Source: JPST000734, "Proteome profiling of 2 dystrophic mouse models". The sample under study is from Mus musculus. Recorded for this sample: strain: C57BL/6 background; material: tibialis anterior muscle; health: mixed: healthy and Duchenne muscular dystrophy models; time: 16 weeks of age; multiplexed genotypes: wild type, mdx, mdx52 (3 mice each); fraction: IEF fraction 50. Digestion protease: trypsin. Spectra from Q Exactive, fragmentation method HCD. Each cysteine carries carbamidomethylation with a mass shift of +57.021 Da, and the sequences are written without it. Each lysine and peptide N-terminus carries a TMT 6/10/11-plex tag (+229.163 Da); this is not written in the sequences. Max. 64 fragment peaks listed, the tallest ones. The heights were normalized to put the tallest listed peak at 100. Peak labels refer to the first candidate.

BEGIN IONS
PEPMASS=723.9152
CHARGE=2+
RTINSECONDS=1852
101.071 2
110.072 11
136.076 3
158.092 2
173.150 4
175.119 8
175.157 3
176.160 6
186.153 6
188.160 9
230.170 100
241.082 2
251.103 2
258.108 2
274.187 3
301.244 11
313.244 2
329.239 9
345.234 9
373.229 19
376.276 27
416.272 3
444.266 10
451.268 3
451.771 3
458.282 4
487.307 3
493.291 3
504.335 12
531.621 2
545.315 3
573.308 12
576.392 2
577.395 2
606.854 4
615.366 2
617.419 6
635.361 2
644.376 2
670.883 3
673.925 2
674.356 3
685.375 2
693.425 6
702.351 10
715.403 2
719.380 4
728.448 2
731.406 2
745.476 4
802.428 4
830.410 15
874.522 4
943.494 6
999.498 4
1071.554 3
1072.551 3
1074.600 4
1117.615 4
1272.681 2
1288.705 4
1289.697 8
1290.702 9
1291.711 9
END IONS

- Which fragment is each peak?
  376.276: y1
504.335: y2
617.419: y3
745.476: y4
874.522: y5
1074.600: y7
373.229: b1
444.266: b2
573.308: b3
702.351: b4
830.410: b5
943.494: b6
1071.554: b7
487.307: y2-NH3
728.448: y4-NH3
345.234: a1
416.272: a2
545.315: a3
674.356: a4
715.403: p-NH3 2+
101.071: imm Q
230.170: intact tag
1072.551: b7 M+1

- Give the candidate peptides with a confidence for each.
  1. E(+14.02)AEEQLQK (90%)

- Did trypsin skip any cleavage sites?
  It has none.